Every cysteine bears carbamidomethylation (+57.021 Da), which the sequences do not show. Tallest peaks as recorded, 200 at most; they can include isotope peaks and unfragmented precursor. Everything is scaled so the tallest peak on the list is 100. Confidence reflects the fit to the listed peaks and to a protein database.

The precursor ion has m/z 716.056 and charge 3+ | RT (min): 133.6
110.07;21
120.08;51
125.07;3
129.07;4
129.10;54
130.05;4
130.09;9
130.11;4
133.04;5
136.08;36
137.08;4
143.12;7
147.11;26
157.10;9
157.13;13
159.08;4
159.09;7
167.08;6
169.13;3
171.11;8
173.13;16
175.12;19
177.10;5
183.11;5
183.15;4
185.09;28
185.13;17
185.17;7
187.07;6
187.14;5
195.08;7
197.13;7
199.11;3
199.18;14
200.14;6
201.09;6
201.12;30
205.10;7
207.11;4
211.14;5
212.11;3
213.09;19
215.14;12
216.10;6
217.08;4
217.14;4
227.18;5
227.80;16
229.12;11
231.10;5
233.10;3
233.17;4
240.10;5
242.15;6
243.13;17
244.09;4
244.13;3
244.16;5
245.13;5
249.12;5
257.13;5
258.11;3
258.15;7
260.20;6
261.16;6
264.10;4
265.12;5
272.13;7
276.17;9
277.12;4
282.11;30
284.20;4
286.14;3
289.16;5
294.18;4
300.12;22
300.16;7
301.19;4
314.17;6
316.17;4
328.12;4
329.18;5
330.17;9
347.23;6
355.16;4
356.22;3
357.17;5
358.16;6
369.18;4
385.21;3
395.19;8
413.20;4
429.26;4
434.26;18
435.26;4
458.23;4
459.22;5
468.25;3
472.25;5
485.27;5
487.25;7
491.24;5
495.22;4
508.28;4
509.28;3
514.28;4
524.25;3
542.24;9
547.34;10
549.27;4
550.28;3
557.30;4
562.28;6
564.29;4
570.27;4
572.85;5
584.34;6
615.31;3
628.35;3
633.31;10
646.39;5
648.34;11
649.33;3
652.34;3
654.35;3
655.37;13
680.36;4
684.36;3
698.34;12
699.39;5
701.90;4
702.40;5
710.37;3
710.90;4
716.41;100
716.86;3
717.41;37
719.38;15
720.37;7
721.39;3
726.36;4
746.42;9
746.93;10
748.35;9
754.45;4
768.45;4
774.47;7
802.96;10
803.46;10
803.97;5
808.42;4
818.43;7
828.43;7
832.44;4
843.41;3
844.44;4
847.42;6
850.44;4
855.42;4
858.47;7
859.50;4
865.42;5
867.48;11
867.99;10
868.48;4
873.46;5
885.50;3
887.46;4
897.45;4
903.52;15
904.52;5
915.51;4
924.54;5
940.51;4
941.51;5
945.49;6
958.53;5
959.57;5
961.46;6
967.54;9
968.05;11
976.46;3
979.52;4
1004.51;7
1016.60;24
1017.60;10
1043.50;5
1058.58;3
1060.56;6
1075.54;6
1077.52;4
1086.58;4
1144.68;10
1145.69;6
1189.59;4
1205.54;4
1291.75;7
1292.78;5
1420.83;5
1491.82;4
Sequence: DPSLELAEFKLENIISSLK
How sure: 99%
Other candidates: nothing close
Modified residues: none; Formula: C97H160N22O32; Monoisotopic mass: 2145.1569 Da; Intensity explained: 35%; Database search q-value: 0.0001; Source protein: Intermembrane lipid transfer protein VPS13A (Vps13a, Q5H8C4); Location: 1416-1434; Organism: Mus musculus; Observed mass: 2145.146 Da; Stretches of unproven order: D1-P2, N13-I14
Peak assignments:
y1 +K 147.11
y2 +L 260.20
y3 +S 347.23
y4 +S 434.26
y5 +I 547.34
y7 +NI 774.47
y8 +E 903.52
y9 +L 1016.60
y10 +K 1144.68
y10(2+) 572.85
y11 +F 1291.75
y11(2+) 646.39
y12(2+) +E 710.90
y13 +A 1491.82
y13(2+) 746.42
y14(2+) +L 802.96
y15(2+) +E 867.48
y17(2+) +SL 967.54
b2 +DP 213.09
b3 +S 300.12
b4 +L 413.20
b5 +E 542.24
b7 +LA 726.36
b8 +E 855.42
y1-18 129.10
y1-17 130.09
y8-18 885.50
y12-18(2+) 701.90
y12-17(2+) 702.40
y15-18(2+) 858.47
y16-17(2+) 915.51
y17-18(2+) 958.53
b2-18 195.08
b3-18 282.11
b4-18 395.19
a2 185.09
a3 272.13
a4 385.21
precursor-17(3+) 710.37
int. ELA 314.17
int. SLE 330.17
int. LEL 356.22
int. LEN 357.17
int. KLEN 485.27
imm(F) 120.08
y1-18+i 130.11
y13(2+)+i 746.93
y14(2+)+i 803.46
y14(2+)+2i 803.97
y8+i 904.52
y17(2+)+i 968.05
y9+i 1017.60
y10+i 1145.69

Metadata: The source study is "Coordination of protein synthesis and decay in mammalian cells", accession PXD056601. Source species: Mus musculus. The protein sample was treated with trypsin for digestion. MS/MS on Orbitrap Exploris 480, fragmentation by HCD.